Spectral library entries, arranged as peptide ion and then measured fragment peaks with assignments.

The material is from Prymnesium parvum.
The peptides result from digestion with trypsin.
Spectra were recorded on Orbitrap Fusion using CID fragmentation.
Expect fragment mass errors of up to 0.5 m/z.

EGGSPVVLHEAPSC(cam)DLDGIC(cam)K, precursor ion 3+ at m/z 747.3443
1242.70 | 4 b13-H2O;
1194.62 | 39;
1193.57 | 16;
1165.52 | 11 y10 iso1;
1164.55 | 49 y10;
1076.65 | 4 b11;
1067.51 | 13 y9;
1059.51 | 27 b11-H2O iso1;
1058.52 | 100 b11-H2O;
1034.62 | 15;
1033.51 | 15;
1032.49 | 6;
1027.48 | 6 y19++;
987.51 | 12 b10-H2O;
980.43 | 10 y8;
977.40 | 5;
958.46 | 4;
956.52 | 4;
956.01 | 24;
955.49 | 72 y17++;
946.54 | 4 y17-H2O++;
901.98 | 4 b18-H2O++;
873.32 | 4;
858.40 | 5;
857.94 | 16;
857.43 | 44 y15++;
820.65 | 6;
820.35 | 7 y7;
808.02 | 24 y14++;
738.53 | 4;
735.37 | 57;
721.41 | 8 b8-H2O;
705.50 | 13 y6;
690.84 | 7;
688.16 | 5;
679.39 | 6;
678.40 | 5;
675.32 | 4;
637.46 | 24 y17+++;
618.33 | 5 y11++;
608.33 | 23 b7-H2O;
597.76 | 6;
592.27 | 16 y5;
583.38 | 17;
582.81 | 100 y10++;
578.22 | 4;
573.83 | 5 y10-H2O++;
550.31 | 9;
529.69 | 16;
509.30 | 36 b6-H2O;
481.24 | 15;
477.32 | 17 y4;
462.19 | 4;
461.15 | 5;
460.12 | 13 y4-NH3;
410.02 | 4;
392.12 | 4;
331.17 | 4 b4;
313.11 | 18 b4-H2O;
307.16 | 9 y2;
300.14 | 11;
295.22 | 4;
285.21 | 4;
272.22 | 4
Probability correct: 0.99

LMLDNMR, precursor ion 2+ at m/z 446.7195
780.36 | 3 y6 iso1;
779.43 | 6 y6;
705.41 | 1;
704.43 | 2;
678.40 | 2;
651.26 | 1;
650.21 | 1;
649.31 | 43 y5 iso1;
648.38 | 100 y5;
591.29 | 1;
536.20 | 5 y4 iso1;
535.23 | 15 y4;
473.19 | 2 b4;
438.30 | 5;
437.76 | 8 precursor-H2O++;
431.07 | 6;
429.13 | 1;
420.21 | 5 y3;
390.19 | 2 y6++;
358.27 | 6 b3;
324.67 | 2 y5++;
313.17 | 1;
306.15 | 1;
284.13 | 1;
246.12 | 6;
245.18 | 42 b2;
244.74 | 1;
228.15 | 2;
218.17 | 7;
217.58 | 1;
217.16 | 46 a2;
215.17 | 1;
189.04 | 1;
175.11 | 1;
170.19 | 5;
169.18 | 32
Probability correct: 0.99